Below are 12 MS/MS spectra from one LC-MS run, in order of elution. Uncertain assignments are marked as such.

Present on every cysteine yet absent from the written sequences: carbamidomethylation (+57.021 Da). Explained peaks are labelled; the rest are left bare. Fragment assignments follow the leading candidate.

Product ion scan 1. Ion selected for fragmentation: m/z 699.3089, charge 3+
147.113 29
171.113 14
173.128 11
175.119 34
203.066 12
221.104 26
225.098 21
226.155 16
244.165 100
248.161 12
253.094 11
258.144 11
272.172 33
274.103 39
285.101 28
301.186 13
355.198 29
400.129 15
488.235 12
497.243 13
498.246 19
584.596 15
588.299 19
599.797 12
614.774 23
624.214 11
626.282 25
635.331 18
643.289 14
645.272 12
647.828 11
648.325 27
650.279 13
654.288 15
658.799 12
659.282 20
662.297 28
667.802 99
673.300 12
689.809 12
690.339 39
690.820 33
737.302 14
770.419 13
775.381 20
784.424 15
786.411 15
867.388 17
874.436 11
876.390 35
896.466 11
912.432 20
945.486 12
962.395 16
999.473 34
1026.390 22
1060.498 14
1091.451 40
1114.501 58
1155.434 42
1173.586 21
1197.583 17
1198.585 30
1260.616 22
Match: no peptide assigned

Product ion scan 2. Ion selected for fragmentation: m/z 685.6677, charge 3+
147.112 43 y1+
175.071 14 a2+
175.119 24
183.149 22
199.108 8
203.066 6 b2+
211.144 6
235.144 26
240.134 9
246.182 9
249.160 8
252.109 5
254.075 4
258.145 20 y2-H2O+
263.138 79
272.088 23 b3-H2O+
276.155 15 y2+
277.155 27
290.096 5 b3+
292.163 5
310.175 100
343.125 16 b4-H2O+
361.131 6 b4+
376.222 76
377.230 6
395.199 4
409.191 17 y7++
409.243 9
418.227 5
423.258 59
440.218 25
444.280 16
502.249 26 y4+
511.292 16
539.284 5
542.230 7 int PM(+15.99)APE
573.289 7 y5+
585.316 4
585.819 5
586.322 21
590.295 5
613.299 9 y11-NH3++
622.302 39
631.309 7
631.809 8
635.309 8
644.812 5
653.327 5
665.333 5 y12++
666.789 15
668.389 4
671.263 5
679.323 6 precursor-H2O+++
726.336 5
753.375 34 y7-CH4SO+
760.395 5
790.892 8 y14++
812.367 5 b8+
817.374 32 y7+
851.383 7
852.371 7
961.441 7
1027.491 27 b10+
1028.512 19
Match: DSSALNHSSKPLPM(+15.99)APEEK selected as M+1, probability 99%

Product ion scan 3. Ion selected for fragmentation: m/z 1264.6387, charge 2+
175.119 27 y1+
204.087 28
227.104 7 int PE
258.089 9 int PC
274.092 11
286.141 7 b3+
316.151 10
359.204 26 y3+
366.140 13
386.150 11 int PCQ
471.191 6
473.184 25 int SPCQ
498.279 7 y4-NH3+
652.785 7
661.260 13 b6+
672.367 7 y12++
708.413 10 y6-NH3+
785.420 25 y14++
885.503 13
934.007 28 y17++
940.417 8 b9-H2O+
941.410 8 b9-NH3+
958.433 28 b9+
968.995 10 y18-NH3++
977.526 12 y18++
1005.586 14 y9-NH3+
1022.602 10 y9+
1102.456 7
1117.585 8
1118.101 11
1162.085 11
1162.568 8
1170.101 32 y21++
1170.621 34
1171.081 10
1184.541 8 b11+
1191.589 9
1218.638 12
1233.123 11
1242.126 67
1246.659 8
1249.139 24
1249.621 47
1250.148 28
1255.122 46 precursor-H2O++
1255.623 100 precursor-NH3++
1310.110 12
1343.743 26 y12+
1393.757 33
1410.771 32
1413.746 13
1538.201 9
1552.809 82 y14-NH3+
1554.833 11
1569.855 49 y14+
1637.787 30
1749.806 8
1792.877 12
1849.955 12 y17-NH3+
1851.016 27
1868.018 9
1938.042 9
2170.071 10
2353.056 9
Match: TSPCQSPTVPEYSAPSLPIRPSR selected as M+1, probability 90%

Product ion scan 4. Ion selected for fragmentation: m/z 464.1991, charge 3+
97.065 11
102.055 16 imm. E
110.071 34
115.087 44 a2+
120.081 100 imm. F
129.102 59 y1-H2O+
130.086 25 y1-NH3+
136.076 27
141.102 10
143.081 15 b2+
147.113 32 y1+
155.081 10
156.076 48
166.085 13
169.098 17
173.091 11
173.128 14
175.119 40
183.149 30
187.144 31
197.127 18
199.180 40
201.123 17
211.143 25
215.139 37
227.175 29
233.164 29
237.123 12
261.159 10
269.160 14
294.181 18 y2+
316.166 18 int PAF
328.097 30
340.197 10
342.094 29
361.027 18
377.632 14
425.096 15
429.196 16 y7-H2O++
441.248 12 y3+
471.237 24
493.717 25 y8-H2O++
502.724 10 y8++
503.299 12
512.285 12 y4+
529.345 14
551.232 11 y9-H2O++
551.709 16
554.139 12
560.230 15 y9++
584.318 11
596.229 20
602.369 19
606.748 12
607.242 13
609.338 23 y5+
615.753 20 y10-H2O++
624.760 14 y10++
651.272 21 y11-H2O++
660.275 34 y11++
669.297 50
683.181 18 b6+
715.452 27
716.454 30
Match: AAEDEEVPAFFK, carrying a calcium ion in place of two protons (+37.947 Da) at an undetermined site, probability 90%

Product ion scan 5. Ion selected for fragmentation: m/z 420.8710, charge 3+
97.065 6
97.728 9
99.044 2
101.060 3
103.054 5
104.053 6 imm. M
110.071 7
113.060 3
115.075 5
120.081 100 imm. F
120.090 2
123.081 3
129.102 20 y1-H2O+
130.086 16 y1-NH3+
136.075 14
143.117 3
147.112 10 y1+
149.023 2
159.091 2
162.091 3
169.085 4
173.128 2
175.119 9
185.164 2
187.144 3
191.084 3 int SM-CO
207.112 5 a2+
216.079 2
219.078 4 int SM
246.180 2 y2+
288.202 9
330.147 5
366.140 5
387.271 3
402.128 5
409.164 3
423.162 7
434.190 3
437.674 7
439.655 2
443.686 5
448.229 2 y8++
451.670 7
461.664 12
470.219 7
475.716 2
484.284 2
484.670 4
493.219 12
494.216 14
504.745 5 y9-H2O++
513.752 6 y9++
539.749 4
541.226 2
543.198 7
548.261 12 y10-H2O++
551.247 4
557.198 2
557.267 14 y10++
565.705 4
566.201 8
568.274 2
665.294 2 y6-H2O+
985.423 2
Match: FSMVIDNGIVK + a calcium ion in place of two protons (+37.947 Da) (site open), probability 90%

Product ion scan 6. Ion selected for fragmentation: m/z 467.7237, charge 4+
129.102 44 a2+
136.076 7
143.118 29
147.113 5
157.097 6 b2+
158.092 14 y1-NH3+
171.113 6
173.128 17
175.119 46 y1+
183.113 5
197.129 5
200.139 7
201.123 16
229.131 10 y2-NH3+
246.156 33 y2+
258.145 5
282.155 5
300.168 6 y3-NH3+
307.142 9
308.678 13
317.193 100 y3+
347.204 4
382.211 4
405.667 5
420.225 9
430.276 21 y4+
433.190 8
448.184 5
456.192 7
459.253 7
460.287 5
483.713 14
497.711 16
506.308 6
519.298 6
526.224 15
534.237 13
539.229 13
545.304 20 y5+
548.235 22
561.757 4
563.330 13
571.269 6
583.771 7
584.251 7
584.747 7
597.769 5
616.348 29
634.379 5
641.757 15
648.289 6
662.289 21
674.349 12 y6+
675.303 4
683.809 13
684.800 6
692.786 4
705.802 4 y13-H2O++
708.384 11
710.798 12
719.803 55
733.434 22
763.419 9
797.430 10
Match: GVGIISEGNETVEDIAAR with a potassium ion in place of a proton (+37.956 Da); the site is not settled, probability 40%

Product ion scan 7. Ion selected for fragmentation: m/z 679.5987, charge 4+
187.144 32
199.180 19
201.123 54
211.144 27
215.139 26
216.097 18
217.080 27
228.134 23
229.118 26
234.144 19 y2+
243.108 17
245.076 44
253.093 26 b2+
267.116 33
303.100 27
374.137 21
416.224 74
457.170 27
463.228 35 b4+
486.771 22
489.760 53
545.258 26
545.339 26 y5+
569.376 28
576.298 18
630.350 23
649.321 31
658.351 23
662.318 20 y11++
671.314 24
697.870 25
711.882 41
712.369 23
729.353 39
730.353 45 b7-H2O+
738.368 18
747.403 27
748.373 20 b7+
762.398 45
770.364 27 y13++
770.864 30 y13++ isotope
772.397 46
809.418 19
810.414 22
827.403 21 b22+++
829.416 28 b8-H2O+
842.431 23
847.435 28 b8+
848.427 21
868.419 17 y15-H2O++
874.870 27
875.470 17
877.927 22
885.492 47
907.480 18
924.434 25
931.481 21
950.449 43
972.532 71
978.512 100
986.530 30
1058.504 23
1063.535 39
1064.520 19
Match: DHPIPSTVITISEEYDDKQPLTSK selected as M+2, probability 85%

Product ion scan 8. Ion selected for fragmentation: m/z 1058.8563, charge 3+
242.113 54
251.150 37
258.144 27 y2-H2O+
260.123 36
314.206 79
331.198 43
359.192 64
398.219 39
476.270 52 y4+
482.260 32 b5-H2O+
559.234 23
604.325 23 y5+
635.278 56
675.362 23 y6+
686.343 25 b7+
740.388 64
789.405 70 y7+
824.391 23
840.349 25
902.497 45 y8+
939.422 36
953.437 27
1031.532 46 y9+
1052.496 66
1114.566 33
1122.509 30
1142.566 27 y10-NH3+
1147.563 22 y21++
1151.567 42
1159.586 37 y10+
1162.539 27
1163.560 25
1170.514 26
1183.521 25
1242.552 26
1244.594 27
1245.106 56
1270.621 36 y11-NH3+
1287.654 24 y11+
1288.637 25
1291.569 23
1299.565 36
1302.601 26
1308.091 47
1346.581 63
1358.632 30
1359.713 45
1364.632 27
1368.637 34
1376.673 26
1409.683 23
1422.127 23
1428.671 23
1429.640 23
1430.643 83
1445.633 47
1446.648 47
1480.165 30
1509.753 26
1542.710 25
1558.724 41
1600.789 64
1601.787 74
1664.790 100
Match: ALESVEGPPPPGNQAAEELQQEINAQSLEK selected as M+1, probability 70%; or ALESVEGPPPPGN(+0.98)QAAEELQQEINAQSLEK, probability 15%

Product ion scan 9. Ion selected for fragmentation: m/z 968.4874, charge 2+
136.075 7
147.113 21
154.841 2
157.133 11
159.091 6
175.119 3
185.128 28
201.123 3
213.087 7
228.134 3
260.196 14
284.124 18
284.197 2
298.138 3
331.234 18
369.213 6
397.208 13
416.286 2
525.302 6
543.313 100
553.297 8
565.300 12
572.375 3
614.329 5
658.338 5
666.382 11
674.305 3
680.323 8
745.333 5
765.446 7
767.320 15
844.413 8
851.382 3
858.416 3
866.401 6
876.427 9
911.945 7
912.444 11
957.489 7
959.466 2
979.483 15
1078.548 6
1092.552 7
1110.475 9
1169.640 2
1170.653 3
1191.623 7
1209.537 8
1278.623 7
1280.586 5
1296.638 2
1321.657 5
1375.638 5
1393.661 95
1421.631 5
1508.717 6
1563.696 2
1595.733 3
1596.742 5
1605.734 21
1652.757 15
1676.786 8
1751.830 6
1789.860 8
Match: unknown

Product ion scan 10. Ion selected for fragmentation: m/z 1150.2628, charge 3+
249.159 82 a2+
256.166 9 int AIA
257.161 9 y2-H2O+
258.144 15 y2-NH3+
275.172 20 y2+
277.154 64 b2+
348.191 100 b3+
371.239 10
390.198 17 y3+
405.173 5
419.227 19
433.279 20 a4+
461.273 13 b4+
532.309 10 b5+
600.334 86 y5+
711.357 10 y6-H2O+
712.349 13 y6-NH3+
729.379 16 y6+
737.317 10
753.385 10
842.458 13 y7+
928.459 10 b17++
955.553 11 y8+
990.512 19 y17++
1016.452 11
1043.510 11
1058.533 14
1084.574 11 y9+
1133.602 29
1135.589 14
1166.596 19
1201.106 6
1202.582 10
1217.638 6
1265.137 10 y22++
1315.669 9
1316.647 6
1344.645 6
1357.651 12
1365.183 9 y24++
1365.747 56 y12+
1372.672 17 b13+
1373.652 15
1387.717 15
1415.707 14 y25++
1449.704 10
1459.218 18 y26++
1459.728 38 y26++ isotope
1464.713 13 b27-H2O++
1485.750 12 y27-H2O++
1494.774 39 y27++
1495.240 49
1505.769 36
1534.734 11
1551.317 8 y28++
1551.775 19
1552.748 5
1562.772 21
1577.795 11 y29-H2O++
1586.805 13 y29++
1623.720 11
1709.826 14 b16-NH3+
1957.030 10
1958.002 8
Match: YIAIASTTVETAEPEKEVEPALELLEPIDQK, carrying a sodium ion in place of a proton (+21.982 Da) at an undetermined site, probability 90%

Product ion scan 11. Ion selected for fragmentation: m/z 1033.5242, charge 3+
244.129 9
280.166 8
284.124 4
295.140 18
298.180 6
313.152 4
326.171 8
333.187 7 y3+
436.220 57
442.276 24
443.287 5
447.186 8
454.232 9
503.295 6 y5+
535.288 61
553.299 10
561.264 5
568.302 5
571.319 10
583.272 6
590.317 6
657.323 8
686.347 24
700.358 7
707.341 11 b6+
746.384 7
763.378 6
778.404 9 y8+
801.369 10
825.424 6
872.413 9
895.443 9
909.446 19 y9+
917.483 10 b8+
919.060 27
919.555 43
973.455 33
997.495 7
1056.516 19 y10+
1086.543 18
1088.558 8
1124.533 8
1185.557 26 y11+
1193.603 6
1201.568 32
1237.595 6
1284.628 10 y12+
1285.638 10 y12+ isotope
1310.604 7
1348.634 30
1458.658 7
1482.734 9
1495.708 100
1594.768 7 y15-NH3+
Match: FLPEGYPIPLDLEQQAVEFMSTSAVASR selected as M+3, probability 90%

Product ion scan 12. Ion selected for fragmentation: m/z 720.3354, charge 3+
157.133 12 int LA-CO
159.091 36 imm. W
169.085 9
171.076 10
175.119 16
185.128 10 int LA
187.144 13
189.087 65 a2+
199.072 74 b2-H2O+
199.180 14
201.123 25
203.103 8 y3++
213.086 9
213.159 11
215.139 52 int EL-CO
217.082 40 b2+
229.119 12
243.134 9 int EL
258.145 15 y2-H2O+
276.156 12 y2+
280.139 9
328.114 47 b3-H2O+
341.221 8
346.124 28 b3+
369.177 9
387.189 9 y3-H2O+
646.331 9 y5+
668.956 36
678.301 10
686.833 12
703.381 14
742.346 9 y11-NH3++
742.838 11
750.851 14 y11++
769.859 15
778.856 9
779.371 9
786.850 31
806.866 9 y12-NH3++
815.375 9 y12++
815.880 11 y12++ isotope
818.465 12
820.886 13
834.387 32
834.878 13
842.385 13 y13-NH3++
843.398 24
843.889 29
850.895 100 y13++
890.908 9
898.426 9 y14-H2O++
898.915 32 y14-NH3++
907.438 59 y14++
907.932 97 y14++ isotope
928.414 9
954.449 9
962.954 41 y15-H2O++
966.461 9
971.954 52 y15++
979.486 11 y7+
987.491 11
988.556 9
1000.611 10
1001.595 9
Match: DTELAEELLQWFLQEEK and a potassium ion in place of a proton (+37.956 Da), position not fixed by the fragments, probability 90%

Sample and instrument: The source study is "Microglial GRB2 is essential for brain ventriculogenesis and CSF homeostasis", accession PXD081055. This one is from Mus musculus. The study asks how loss of the adaptor protein GRB2 in microglia affects brain development and cerebrospinal fluid homeostasis. Whole brains from control (Grb2 fl/fl) mice and hydrocephalic mice with microglia-specific Grb2 deletion (Cx3cr1-Cre Grb2 fl/fl) were compared by label-free proteomics. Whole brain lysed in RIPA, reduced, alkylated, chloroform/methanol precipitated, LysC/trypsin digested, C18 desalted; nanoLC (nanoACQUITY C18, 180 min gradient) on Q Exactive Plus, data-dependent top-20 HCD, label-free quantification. The proteins underwent trypsin digestion. MS instrument: Q Exactive Plus | fragmentation: HCD.